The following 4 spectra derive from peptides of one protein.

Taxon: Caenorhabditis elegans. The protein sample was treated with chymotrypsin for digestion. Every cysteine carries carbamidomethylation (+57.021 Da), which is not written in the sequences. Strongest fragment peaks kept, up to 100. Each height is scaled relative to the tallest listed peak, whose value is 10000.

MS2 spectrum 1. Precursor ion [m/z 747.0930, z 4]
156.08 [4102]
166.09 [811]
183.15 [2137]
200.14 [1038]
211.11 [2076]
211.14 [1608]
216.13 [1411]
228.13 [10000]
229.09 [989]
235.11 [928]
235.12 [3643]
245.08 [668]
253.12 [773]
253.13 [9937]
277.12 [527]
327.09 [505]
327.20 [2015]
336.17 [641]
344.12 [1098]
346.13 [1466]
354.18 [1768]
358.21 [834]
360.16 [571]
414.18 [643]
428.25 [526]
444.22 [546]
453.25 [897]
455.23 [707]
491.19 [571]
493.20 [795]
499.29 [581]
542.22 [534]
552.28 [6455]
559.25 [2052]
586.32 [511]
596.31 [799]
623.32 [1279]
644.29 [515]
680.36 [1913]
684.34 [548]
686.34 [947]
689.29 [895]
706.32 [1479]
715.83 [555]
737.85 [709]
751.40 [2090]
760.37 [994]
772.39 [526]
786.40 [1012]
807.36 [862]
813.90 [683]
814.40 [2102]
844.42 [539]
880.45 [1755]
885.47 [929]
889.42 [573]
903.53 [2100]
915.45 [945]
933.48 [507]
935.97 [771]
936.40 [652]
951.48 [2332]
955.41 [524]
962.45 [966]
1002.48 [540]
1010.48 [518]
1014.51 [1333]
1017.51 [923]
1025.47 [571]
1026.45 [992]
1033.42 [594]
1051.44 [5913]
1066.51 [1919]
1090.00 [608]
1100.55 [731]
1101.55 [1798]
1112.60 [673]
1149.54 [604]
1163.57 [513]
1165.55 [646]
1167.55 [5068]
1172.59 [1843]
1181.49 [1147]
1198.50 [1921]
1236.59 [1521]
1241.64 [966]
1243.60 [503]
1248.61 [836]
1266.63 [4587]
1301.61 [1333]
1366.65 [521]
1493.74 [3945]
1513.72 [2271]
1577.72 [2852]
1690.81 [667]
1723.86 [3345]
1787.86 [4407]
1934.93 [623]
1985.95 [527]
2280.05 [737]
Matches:
#1 SKNNDFTEDFPIFEHM[Oxidation]KEHAPTTPH 0.99
Identified fragments: y1 156.08; b2 216.13; y2-H2O 235.12; y2 253.13; y3-H2O 336.17; internal-NND 344.12; internal-TED 346.13; y3 354.18; internal-FPI 358.21; internal-DFP 360.16; internal-FEH 414.18; b4 444.22; y4 455.23; internal-NNDF 491.19; internal-DFTE 493.20; b5-NH3 542.22; y5 552.28; b5 559.25; y6 623.32; b6-NH3 689.29; b6 706.32; y12^2+ 715.83; y7 760.37; b7 807.36; y8 889.42; b8 936.40; y9 1017.51; y17^2+ 1025.47; b9-H2O 1033.42; b9 1051.44; y18^2+ 1090.00; y10-CH4SO 1100.55; b10-NH3 1181.49; b10 1198.50; y11 1301.61; y12-CH4SO 1366.65; y13-CH4SO 1513.72; y13 1577.72; y14 1690.81; y15-CH4SO 1723.86; y15 1787.86; y16 1934.93; y17-CH4SO 1985.95; y19 2280.05

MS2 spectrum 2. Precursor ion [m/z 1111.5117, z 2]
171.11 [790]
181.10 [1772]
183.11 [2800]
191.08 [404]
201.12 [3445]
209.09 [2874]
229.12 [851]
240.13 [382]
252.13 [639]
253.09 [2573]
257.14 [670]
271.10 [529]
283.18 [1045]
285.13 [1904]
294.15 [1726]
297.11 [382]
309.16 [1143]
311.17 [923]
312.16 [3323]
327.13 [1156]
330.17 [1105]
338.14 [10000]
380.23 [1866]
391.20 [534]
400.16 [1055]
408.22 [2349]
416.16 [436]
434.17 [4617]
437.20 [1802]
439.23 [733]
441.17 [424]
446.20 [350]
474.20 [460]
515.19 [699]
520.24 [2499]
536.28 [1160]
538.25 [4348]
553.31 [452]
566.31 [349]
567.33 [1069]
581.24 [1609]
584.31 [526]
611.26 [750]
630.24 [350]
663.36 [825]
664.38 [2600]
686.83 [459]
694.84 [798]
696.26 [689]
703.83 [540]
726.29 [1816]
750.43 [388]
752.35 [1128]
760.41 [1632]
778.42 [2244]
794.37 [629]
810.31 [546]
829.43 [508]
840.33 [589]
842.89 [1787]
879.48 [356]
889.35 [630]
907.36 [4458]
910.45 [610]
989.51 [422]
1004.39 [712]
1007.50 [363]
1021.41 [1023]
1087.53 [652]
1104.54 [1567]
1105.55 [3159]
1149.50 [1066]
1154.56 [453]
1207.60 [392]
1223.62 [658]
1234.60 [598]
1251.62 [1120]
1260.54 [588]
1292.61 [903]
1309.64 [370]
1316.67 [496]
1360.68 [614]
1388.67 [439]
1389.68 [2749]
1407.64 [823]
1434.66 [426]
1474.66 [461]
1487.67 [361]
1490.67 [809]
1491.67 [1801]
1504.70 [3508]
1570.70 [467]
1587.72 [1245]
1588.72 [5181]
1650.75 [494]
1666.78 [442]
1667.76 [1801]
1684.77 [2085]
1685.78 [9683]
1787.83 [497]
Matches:
#1 [Gln->pyro-Glu]-QPEVTPPGGVQKNPNDFHDY 0.99
Identified fragments: a2 181.10; b2-H2O 191.08; b2 209.09; internal-PPG 252.13; y2 297.11; internal-PPGG 309.16; internal-PGGV 311.17; internal-EVT-H2O 312.16; internal-PND 327.13; internal-EVT 330.17; b3 338.14; internal-DFH 400.16; internal-PPGGV 408.22; y3-H2O 416.16; y3 434.17; b4 437.20; internal-PGGVQ 439.23; internal-NPND 441.17; internal-PNDF 474.20; internal-DFHD 515.19; b5-H2O 520.24; internal-PPGGVQ 536.28; b5 538.25; internal-PGGVQK 567.33; y4 581.24; internal-PNDFH 611.26; y5 696.26; internal-PNDFHD 726.29; y14^2+ 794.37; y6 810.31; y15^2+ 842.89; y7-H2O 889.35; y7 907.36; y8 1021.41; y9 1149.50; y13 1490.67; y14-NH3 1570.70; y14 1587.72; y15-NH3 1667.76; y15 1684.77

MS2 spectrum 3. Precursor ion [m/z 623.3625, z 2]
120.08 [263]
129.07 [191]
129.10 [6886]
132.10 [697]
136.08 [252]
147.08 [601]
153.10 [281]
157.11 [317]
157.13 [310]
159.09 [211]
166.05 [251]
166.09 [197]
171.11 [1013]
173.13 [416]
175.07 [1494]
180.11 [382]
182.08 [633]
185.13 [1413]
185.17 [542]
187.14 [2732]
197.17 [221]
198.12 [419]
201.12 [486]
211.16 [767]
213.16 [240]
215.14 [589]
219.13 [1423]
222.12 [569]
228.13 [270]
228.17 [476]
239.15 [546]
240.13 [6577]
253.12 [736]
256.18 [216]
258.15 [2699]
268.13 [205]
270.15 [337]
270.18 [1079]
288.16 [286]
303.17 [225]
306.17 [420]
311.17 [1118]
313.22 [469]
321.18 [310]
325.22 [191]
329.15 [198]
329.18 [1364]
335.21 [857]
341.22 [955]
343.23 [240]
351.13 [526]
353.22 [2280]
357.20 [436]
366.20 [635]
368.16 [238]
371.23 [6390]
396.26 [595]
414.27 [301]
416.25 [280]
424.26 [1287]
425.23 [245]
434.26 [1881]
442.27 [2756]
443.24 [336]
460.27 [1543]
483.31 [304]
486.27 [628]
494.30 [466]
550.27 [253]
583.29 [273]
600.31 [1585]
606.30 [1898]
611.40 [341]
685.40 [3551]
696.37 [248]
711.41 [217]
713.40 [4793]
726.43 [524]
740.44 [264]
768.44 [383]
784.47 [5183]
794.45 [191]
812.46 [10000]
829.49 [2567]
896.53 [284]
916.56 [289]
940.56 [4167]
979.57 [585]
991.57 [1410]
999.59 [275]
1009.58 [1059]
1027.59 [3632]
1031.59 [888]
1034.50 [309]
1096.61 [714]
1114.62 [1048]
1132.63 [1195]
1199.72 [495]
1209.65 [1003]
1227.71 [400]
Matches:
#1 TIDRNLVKSSL 0.99
Identified fragments: y1 132.10; a2 187.14; y2-H2O 201.12; b2 215.14; y2 219.13; y3-H2O 288.16; internal-KSS 303.17; y3 306.17; b6^2+ 357.20; y4-H2O 416.25; y4 434.26; internal-RNLV 483.31; b4 486.27; b5-NH3 583.29; b5 600.31; a6 685.40; b6-NH3 696.37; b6 713.40; a7 784.47; b7-H2O 794.45; b7 812.46; y8 916.56; b8 940.56; a9 999.59; b9-H2O 1009.58; b9 1027.59; y9 1031.59; b10-H2O 1096.61; b10 1114.62

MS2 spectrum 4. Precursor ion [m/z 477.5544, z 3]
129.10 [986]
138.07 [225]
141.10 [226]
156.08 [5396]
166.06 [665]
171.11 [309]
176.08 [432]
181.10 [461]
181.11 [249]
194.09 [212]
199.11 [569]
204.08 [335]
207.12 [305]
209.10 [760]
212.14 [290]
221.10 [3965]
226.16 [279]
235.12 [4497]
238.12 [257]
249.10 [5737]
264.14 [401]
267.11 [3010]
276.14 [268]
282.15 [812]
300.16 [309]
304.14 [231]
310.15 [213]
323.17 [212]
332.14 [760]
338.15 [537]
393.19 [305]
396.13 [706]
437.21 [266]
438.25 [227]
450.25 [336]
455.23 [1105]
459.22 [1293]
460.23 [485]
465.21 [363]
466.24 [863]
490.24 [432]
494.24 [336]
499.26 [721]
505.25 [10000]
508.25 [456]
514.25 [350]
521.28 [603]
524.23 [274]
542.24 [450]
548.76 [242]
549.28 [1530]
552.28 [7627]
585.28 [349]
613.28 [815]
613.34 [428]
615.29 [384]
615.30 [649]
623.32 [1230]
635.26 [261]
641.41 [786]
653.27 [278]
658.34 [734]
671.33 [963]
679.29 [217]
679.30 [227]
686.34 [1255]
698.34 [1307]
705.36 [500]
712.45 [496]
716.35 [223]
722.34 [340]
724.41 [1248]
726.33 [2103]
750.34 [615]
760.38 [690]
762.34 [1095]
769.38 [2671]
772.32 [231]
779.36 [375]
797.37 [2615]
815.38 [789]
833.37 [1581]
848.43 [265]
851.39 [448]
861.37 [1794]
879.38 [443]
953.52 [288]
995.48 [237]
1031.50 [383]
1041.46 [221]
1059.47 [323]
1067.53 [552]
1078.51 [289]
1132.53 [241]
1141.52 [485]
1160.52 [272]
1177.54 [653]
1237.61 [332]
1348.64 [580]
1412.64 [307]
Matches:
#1 EHM[Oxidation]KEHAPTTPH 0.99
Identified fragments: y1-H2O 138.07; y1 156.08; y2-H2O 235.12; b2-H2O 249.10; b2 267.11; internal-PTT-H2O 282.15; internal-PTT 300.16; internal-EHA 338.15; b3-H2O 396.13; y4-H2O 437.21; y4 455.23; internal-KEHA 466.24; a4 514.25; b4-H2O 524.23; b4 542.24; y5 552.28; y6 623.32; b5-H2O 653.27; y7 760.38; b7-CH4SO 815.38; a7 851.39; b7-H2O 861.37; b7 879.38; b9-H2O 1059.47; b10-H2O 1160.52; y11-CH4SO 1237.61

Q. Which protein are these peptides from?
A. Large ribosomal subunit protein bL9m (mrpl-9, Q95X39).

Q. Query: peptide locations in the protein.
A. QPEVTPPGGVQKNPNDFHDY (30-49), TIDRNLVKSSL (156-166), SKNNDFTEDFPIFEHMKEHAPTTPH (252-276), EHMKEHAPTTPH (265-276).

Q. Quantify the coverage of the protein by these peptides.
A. Coverage: 56 of 276 residues, 20%.